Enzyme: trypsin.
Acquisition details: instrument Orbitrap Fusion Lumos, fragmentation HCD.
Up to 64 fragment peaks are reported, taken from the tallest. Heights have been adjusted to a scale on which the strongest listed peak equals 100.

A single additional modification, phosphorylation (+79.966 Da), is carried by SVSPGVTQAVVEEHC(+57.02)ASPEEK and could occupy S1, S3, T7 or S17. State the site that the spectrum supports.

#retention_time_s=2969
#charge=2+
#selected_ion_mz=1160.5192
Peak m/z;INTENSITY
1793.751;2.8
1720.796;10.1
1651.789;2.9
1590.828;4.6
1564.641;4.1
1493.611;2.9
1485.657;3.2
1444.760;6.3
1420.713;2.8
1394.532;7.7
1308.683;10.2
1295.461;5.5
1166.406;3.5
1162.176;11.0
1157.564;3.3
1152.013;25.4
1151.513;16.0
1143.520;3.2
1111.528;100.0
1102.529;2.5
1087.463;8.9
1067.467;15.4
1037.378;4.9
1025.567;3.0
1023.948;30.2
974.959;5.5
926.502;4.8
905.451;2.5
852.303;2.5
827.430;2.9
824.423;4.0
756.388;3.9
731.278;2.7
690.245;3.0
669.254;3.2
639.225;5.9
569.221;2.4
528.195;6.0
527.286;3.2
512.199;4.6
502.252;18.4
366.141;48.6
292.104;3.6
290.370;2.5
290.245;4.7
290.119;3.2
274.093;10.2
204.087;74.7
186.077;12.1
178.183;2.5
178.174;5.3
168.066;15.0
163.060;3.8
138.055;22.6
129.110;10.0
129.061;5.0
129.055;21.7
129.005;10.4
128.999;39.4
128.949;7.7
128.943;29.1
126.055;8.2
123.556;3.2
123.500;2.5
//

S17 carries the modification: SVSPGVTQAVVEEHC(+57.02)AS(+79.97)PEEK. ion(s): y8 at 1037.378, y10 at 1295.461 and y11 at 1394.532 | fits: S17 | does not fit: T7. Checked against y18++ at 1023.948, y10 at 1295.461 and y11 at 1394.532: S17 fits, no fit for S3. Agreement with y18++ at 1023.948, y19++ at 1067.467 and y11 at 1394.532 is found for S17 but not for S1.

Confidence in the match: 0.99
Ion assignments:
502.252  y4
527.286  b6
639.225  y10-H2O++
669.254  y5
756.388  b8
827.430  b9
926.502  b10
974.959  y18-H3PO4++
1023.948  y18++
1025.567  b11
1037.378  y8
1067.467  y19++
1087.463  b20++
1111.528  prec-H3PO4++
1151.513  prec-H2O++
1152.013  prec-NH3++
1295.461  y10
1394.532  y11
1420.713  b14
1493.611  y12
1564.641  y13
1651.789  b16
1720.796  b17-H3PO4
1793.751  y15